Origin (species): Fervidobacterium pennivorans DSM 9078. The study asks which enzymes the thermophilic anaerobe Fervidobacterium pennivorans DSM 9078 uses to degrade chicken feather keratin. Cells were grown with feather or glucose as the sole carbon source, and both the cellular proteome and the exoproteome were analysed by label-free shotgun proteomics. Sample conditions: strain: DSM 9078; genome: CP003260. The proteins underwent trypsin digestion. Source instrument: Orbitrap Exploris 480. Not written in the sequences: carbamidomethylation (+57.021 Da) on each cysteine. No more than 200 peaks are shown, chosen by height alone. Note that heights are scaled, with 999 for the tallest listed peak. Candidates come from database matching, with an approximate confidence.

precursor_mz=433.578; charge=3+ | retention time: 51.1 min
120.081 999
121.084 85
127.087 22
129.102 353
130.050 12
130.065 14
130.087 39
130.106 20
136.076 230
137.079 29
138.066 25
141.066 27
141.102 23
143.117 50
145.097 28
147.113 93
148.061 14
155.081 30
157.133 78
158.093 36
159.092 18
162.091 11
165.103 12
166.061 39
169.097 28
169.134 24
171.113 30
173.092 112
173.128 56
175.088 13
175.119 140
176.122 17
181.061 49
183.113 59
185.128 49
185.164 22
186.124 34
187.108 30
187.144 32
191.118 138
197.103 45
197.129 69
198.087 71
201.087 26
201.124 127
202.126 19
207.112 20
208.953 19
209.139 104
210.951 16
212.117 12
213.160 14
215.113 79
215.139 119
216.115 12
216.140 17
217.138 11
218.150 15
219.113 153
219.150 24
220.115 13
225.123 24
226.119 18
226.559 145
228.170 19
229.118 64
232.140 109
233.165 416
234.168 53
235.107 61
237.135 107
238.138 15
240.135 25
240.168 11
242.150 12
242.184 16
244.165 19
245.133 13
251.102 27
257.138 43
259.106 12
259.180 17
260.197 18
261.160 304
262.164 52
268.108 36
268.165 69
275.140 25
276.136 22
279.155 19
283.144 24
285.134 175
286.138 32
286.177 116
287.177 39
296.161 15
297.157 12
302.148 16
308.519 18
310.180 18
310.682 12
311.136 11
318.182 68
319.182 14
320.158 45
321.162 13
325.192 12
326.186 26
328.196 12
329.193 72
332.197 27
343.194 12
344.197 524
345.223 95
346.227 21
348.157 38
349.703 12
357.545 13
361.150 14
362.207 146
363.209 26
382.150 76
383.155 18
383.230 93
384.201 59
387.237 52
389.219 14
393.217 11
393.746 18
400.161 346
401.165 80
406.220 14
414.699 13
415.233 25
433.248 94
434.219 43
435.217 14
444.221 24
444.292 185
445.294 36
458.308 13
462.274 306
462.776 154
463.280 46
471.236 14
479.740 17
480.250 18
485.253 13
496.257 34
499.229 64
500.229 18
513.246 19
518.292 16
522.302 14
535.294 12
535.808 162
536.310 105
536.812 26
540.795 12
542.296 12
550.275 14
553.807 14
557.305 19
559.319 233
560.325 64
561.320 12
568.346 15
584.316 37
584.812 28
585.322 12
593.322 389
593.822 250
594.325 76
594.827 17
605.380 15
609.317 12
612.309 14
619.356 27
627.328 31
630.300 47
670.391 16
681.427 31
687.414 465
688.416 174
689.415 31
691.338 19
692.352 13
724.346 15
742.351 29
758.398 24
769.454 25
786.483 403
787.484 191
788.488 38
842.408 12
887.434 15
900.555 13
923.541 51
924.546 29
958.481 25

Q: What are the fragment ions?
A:
  175.119 y1 +R
  232.140 y2 +G
  345.223 y3 +I
  444.292 y4 +V
  559.319 y5 +D
  687.414 y6 +K
  786.483 y7 +V
  393.746 y7^2+
  923.541 y8 +H
  462.274 y8^2+
  308.519 y8^3+
  535.808 y9^2+ +F
  593.322 y10^2+ +D
  229.118 b2 +ID
  513.246 b4 +FH
  612.309 b5 +V
  158.093 y1-NH3
  215.113 y2-NH3
  328.196 y3-NH3
  542.296 y5-NH3
  670.391 y6-NH3
  769.454 y7-NH3
  584.316 y10-H2O^2+
  553.807 b10-H2O^2+
  201.124 a2
  485.253 a4
  343.194 internal-VKD
  384.201 internal-FHV
  400.161 internal-DFH
  499.229 internal-DFHV
  120.081 Imm-F
  121.084 Imm-F iso1
  176.122 y1 iso1
  202.126 a2 iso1
  216.115 y2-NH3 iso1
  346.227 y3 iso1
  401.165 internal-DFH iso1
  445.294 y4 iso1
  462.776 y8^2+ iso1
  463.280 y8^2+ iso2
  500.229 internal-DFHV iso1
  536.310 y9^2+ iso1
  536.812 y9^2+ iso2
  560.325 y5 iso1
  593.822 y10^2+ iso1
  594.325 y10^2+ iso2
  594.827 y10^2+ iso3
  688.416 y6 iso1
  689.415 y6 iso2
  787.484 y7 iso1
  788.488 y7 iso2
  924.546 y8 iso1

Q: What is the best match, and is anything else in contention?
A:
1. IDFHVKDVIGR, probability 99%